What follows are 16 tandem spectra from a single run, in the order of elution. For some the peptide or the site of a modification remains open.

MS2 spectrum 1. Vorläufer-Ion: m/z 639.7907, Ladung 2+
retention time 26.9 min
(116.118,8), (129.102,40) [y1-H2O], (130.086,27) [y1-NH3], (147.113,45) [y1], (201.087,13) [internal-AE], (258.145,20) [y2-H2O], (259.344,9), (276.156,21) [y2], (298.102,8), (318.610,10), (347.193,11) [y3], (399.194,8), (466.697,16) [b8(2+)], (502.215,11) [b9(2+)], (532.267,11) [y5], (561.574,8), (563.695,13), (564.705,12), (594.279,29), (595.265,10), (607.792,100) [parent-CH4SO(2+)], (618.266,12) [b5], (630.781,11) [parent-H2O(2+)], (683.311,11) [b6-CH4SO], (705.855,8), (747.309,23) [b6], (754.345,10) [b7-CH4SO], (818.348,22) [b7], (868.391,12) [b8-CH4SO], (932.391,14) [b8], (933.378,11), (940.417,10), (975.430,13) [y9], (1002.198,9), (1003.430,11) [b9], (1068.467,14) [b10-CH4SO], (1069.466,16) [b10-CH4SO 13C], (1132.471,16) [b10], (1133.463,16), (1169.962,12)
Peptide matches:
#1 M[Oxidation]RQDAEANAEK	99%
PTMs: oxidation on M1

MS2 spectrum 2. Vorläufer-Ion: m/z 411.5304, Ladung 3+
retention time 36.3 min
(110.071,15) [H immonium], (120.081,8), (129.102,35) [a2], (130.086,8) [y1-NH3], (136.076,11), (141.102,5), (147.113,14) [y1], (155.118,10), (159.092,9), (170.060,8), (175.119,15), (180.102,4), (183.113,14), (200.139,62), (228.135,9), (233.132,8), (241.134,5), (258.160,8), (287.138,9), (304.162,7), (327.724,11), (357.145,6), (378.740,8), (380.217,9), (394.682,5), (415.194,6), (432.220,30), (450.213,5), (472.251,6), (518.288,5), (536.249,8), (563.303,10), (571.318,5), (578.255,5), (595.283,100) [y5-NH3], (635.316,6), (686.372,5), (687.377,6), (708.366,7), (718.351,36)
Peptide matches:
#1 GVIM[Oxidation]GM[Oxidation]HNVDK	60%

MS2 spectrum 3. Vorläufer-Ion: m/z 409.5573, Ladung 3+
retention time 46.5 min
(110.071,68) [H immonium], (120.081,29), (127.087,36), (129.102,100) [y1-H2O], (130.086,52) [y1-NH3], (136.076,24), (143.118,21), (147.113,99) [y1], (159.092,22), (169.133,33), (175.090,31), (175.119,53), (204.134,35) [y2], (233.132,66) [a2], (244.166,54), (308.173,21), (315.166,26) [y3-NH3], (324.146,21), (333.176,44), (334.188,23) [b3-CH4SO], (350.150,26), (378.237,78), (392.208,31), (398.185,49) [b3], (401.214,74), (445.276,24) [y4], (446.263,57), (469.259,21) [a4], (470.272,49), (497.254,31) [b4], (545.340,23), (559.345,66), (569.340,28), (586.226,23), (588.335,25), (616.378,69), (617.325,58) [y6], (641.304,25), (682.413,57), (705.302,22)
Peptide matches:
#1 IM[Oxidation]HVIGDLQGK	99%
PTMs: oxidation on M2

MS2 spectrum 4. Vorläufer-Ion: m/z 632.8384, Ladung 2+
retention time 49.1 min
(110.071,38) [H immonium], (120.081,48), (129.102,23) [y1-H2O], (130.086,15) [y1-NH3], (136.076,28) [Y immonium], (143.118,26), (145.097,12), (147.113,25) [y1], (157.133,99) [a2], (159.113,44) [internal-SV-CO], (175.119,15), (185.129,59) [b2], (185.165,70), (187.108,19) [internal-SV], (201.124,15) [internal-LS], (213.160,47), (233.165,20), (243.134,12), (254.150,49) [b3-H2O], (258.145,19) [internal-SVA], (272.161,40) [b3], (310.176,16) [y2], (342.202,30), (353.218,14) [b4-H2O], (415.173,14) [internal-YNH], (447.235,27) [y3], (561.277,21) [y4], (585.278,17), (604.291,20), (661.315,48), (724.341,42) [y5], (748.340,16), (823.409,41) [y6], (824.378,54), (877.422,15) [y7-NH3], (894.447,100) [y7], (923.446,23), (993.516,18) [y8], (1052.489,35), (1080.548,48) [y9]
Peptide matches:
#1 ALSVAVYNHYK	99%
PTMs: none
Probably mixed in: VIEVYGPESSGK (2+), giving 213.160 is b2, 342.202 is b3, 604.291 is y6, 661.315 is y7, 824.378 is y8, 923.446 is y9, 1052.489 is y10

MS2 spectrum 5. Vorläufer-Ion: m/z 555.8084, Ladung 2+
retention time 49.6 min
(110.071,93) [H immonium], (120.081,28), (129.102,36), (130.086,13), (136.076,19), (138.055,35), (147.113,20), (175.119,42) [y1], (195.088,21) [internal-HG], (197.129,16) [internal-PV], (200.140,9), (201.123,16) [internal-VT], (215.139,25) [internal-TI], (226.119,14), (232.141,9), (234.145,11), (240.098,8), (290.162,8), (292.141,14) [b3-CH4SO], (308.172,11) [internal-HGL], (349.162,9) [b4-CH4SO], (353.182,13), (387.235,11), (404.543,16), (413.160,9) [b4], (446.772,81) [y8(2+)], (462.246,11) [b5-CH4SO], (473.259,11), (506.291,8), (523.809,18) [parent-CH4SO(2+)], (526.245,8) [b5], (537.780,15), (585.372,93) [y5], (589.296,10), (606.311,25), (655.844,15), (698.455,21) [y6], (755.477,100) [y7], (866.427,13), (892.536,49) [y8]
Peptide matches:
#1 AM[Oxidation]HGLPVTIR	99%
PTMs: oxidation on M2

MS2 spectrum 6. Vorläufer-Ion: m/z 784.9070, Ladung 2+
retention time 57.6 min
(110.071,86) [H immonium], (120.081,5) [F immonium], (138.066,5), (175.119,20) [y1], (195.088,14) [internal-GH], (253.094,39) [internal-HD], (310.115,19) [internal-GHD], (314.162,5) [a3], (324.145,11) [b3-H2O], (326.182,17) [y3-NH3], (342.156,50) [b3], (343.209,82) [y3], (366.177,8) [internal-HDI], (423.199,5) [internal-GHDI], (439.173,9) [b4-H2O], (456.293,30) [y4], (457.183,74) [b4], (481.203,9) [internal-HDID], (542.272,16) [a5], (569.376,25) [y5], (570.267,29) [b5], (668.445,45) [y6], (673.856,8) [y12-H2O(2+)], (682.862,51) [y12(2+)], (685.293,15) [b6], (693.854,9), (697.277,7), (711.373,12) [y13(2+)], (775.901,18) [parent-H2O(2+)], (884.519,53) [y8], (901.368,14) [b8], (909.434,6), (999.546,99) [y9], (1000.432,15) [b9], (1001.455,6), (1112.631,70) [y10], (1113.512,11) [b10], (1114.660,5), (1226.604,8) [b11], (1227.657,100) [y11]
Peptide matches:
#1 FGHDIDTDVIIPAR	99%
PTMs: none

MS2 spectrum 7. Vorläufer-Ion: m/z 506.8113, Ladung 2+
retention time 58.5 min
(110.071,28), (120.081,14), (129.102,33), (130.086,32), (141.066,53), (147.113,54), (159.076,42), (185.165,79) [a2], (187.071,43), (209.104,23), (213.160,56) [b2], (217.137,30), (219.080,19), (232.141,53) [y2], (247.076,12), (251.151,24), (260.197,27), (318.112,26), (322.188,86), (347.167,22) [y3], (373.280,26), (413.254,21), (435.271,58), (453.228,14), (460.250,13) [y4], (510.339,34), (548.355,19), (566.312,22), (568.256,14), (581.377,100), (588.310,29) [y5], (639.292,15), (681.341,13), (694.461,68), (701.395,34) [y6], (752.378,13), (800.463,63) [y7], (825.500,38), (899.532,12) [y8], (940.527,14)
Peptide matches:
#1 IVVLQIDGR	99%
PTMs: none
Probably mixed in: ADMLAHLLK (2+), giving 147.113 is y1, 187.071 is b2, 260.197 is y2, 318.112 is b3, 373.280 is y3, 510.339 is y4, 581.377 is y5, 639.292 is b6, 694.461 is y6, 752.378 is b7, 825.500 is y7, 940.527 is y8

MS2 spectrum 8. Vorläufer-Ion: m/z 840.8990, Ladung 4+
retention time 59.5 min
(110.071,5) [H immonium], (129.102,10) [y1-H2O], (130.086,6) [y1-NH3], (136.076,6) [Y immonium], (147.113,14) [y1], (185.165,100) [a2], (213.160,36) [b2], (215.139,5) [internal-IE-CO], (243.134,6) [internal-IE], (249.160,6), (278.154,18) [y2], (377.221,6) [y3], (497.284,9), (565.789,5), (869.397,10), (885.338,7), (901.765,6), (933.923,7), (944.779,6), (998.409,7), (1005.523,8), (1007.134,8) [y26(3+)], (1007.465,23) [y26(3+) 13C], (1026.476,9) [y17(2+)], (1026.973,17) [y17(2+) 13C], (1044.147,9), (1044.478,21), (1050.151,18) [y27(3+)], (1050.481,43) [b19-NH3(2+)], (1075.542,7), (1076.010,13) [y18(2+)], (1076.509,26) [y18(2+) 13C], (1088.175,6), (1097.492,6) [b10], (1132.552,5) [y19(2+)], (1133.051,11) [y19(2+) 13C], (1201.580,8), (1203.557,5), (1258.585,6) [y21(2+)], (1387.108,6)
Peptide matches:
#1 VIEGMESVDHIVSVESNYQDRPNQEQVMK	90%
PTMs: none

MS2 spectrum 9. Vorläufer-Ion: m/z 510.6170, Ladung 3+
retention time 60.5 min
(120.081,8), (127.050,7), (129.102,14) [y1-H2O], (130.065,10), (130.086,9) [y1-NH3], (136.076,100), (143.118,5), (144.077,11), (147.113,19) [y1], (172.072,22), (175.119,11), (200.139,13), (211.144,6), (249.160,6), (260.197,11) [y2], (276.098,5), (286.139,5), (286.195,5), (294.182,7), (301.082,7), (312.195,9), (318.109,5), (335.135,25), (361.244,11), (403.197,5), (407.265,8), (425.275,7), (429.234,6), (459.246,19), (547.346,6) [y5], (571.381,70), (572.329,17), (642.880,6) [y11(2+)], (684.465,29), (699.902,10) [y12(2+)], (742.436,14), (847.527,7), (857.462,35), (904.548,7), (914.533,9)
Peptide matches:
#1 MNLRPEEISSIIK	90%
PTMs: none

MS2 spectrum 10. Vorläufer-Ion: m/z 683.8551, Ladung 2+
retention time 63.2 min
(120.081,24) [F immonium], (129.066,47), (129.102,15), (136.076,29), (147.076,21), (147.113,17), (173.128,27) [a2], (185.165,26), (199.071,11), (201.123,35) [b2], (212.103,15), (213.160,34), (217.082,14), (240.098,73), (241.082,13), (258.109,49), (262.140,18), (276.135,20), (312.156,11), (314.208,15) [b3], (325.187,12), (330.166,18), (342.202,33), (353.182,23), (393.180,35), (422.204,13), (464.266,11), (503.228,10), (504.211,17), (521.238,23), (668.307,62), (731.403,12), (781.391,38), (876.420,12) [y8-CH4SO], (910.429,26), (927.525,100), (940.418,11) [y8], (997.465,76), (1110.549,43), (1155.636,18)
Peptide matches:
#1 TVLLVDDAAFM[Oxidation]R	90%
PTMs: oxidation on M11
Probably mixed in: IVEVPVGESLIGR (2+), giving 213.160 is b2, 342.202 is b3, 731.403 is y7, 927.525 is y9, 1155.636 is y11

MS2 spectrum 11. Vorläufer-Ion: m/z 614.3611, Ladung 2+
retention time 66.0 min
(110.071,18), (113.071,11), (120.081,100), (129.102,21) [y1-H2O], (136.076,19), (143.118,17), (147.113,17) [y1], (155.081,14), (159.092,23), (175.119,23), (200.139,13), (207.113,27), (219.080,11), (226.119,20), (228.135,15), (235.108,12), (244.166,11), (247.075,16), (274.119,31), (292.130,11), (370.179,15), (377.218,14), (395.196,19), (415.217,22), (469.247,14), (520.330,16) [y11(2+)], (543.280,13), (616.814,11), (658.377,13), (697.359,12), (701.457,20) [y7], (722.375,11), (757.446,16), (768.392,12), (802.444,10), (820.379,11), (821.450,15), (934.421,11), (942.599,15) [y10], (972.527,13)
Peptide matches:
#1 GMPGAIAVLAVTK	90%
PTMs: none
Probably mixed in: FSGIVDLVTM[Oxidation]K (2+), giving 235.108 is b2, 292.130 is b3, 395.196 is y3, 722.375 is y6, 821.450 is y7

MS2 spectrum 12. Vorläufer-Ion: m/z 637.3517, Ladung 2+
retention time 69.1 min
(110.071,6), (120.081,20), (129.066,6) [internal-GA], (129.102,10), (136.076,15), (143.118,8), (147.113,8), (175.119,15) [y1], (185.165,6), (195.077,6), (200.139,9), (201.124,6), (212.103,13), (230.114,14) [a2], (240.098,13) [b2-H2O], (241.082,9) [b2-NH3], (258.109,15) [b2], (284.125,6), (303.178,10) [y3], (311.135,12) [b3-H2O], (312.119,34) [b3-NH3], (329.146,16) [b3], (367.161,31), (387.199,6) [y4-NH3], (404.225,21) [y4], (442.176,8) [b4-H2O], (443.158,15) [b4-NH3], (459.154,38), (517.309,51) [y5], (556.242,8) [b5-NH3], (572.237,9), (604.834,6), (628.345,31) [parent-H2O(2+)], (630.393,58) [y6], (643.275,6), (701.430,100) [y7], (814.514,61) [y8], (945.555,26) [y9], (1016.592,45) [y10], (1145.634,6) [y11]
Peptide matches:
#1 QEAMLAILTGAR	99%
PTMs: none

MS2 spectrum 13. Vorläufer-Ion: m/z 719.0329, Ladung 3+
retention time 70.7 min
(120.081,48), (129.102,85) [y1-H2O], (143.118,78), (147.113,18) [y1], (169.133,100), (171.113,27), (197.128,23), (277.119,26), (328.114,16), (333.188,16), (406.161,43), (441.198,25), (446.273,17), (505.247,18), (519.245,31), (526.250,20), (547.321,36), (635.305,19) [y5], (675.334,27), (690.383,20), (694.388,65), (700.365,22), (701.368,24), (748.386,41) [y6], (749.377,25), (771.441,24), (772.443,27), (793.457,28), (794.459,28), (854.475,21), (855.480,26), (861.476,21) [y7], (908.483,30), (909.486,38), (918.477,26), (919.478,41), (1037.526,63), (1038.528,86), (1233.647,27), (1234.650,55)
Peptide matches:
#1 IKPEAIDPDDAELLEDMIK	60%

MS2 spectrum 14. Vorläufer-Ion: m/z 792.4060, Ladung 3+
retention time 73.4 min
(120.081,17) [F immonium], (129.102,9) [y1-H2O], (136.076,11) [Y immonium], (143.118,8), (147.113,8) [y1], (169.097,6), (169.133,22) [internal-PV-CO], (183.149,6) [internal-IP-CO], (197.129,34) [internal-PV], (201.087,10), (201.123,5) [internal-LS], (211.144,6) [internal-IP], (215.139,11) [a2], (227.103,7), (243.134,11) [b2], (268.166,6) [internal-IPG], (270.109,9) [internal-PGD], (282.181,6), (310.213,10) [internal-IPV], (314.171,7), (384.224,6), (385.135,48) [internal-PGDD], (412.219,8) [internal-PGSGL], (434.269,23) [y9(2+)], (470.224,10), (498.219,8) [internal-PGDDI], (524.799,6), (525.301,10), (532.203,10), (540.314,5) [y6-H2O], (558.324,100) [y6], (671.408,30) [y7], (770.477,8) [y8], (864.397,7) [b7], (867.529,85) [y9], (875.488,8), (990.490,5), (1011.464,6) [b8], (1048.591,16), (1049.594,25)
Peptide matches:
#1 ELLSEYEFPGDDIPVIPGSGLK	90%
PTMs: none

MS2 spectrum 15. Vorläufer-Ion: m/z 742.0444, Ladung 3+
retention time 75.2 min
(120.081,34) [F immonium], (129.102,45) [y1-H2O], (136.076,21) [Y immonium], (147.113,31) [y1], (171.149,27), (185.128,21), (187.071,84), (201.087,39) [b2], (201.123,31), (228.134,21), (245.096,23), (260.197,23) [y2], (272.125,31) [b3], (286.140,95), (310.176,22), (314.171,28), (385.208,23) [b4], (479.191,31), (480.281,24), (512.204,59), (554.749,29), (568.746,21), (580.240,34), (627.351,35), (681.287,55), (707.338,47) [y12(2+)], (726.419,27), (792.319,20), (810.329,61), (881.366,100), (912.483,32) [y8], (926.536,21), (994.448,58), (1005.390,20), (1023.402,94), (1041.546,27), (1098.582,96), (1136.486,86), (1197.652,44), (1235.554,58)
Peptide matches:
#1 EAALAELLPM[Oxidation]QEGDFYGILK	90%
PTMs: oxidation on M10

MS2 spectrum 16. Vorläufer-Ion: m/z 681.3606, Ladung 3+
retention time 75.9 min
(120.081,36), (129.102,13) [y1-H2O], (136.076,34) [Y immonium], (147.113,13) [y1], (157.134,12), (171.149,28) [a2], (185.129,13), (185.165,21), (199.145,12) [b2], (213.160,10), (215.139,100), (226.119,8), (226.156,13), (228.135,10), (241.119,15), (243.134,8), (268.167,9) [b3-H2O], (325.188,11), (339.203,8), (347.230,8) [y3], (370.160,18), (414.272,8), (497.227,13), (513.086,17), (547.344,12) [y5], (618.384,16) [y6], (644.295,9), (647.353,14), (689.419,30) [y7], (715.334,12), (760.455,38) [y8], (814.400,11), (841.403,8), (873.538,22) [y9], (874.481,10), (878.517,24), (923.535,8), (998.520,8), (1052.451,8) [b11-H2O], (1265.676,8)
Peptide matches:
#1 VVSSSGSDTYSVIAAALSSLK	90%
PTMs: none

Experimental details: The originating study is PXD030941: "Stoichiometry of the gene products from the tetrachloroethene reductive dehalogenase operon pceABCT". The sample material stems from Dehalobacter restrictus. Proteins were cut into peptides with trypsin. Setup: Orbitrap Exploris 480, HCD.